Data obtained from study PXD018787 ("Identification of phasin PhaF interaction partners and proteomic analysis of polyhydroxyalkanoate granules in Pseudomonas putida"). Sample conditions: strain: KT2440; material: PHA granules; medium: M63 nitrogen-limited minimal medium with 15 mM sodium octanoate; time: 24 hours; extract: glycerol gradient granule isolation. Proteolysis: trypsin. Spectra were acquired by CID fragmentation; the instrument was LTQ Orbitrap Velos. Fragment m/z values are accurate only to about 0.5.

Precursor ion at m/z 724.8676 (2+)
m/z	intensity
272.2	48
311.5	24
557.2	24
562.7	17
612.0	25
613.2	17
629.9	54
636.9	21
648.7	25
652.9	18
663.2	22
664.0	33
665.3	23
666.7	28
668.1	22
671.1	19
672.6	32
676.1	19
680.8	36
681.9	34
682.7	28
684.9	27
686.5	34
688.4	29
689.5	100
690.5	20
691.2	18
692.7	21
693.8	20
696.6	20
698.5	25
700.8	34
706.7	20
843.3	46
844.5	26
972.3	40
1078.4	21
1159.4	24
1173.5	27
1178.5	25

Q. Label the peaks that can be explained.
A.
mz,ion
272.2,y_2
557.2,y_5
663.2,b_6
843.3,y_8
844.5,y_8+i
972.3,y_9
1078.4,b_10
1159.4,b_11-H2O

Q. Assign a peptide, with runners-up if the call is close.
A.
* IYTVEGTQADVPR: 99%

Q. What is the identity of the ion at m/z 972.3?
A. m/z 972.3 is assigned as y_9, that is, the last 9 residues (EGTQADVPR), charge 1+.

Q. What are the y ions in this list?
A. y2, y5, y8 and y9.

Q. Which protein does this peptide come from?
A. Beta-monoglucosyldiacylglycerol synthase (PP_1526, Q88MP4), residues 81 to 93.

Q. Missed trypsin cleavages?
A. There are none.